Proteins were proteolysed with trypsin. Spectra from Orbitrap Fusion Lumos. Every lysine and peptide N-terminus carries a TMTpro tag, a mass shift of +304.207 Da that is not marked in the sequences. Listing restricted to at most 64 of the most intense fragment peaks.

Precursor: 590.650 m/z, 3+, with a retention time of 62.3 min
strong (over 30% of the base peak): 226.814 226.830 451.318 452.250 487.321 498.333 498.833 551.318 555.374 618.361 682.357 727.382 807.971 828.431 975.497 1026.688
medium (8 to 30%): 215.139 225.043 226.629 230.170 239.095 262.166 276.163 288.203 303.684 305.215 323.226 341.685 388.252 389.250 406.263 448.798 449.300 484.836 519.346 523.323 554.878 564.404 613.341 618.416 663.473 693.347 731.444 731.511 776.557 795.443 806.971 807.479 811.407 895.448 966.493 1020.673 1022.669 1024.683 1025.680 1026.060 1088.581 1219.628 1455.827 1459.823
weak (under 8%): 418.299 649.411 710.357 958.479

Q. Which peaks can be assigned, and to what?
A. 288.203 y2, 305.215 whole tag, 389.250 y3, 452.250 b1, 487.321 b2-CH4SO, 523.323 a2, 551.318 b2, 613.341 y5, 618.361 b3-CH4SO, 682.357 b3, 710.357 y6-NH3, 727.382 y6, 731.444 b4-CH4SO, 795.443 b4, 811.407 y7-NH3, 828.431 y7, 958.479 y8-NH3, 975.497 y8, 1088.581 y9, 1219.628 y10

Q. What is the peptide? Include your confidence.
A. {"M[Oxidation]VMLFTNSHTIR": "99%"}